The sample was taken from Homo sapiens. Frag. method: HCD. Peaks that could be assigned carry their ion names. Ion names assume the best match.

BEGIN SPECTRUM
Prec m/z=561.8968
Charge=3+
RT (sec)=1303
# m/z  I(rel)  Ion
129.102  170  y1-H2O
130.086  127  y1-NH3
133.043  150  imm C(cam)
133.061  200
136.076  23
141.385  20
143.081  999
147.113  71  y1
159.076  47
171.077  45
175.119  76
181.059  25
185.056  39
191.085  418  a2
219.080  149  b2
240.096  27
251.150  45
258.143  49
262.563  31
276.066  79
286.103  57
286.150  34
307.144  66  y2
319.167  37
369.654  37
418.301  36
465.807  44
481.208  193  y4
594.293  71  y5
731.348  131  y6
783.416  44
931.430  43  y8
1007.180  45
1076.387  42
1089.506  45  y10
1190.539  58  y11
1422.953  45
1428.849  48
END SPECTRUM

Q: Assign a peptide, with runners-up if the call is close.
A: SMDC[Carbamidomethyl]TGTEAHISSC[Carbamidomethyl]K
Certainty: 99%